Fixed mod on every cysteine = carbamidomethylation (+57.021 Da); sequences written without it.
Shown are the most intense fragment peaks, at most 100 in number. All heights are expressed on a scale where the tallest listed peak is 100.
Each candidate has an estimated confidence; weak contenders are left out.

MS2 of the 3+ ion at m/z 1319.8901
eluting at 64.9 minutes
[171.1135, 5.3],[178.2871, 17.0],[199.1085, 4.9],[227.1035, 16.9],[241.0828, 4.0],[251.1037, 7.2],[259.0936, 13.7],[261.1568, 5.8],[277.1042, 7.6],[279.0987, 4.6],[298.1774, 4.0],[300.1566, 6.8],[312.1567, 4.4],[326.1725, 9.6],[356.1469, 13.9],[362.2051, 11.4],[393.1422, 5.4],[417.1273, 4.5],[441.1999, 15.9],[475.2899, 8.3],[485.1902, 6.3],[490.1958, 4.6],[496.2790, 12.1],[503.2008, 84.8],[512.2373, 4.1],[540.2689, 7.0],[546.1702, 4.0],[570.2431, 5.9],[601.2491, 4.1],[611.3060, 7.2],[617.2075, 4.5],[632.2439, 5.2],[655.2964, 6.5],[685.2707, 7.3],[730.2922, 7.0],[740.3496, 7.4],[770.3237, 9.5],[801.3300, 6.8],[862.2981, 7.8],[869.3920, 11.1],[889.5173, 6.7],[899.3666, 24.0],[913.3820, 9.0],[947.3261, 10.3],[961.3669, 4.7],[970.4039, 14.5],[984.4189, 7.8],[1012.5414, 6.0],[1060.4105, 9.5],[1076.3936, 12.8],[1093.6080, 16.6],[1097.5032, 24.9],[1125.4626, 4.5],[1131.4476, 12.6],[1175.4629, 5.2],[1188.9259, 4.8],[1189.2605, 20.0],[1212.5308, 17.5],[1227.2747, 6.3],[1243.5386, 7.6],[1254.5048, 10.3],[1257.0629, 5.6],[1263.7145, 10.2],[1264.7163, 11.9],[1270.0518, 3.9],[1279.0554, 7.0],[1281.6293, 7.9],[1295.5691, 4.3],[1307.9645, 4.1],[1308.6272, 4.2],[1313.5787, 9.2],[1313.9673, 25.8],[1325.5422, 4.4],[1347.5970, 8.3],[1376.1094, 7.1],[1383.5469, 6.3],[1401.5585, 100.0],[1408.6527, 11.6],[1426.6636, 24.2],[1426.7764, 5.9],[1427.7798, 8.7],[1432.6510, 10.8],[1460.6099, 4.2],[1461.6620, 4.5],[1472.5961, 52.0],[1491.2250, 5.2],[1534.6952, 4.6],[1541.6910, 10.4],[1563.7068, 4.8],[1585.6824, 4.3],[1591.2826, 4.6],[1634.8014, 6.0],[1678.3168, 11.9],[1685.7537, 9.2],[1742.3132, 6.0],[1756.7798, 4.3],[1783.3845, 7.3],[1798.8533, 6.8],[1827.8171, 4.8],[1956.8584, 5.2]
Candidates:
#1 VAEPVDEEDLDTIDGSAAEGDDEIAPEVDVDDEPEEE (prob. 99%)
Modifications: none; Mass error: +3.6 ppm; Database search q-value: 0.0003; Neutral mass: 3956.648 Da
What each peak is: b2 = 171.1135; EP-CO internal = 199.1085; EP internal = 227.1035; y2-H2O = 259.0936; y2 = 277.1042; b3 = 300.1566; PVD internal = 312.1567; EPV internal = 326.1725; EPE internal = 356.1469; EGDD internal = 417.1273; EPVD internal = 441.1999; y4-H2O = 485.1902; b5 = 496.2790; y4 = 503.2008; PEVDV internal = 540.2689; PVDEE internal = 570.2431; b6 = 611.3060; y5 = 632.2439; PEVDVD internal = 655.2964; PVDEED internal = 685.2707; b7 = 740.3496; y7 = 862.2981; b8 = 869.3920; y8 = 961.3669; b9 = 984.4189; y9 = 1076.3936; b10 = 1097.5032; y10 = 1175.4629; b11 = 1212.5308; b12-H2O = 1295.5691; b12 = 1313.5787; y12-H2O = 1383.5469; y12 = 1401.5585; b13-H2O = 1408.6527; b13 = 1426.6636; y13 = 1472.5961; b14 = 1541.6910; y14 = 1585.6824; b16 = 1685.7537; b17 = 1756.7798; b18 = 1827.8171; b19 = 1956.8584

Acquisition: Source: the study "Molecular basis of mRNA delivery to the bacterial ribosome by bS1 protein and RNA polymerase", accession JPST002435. Species: Escherichia coli. Sample details: fraction: peptide SEC fraction 5. Digestion was done with trypsin. MS instrument: Orbitrap Fusion Lumos | fragmentation: HCD.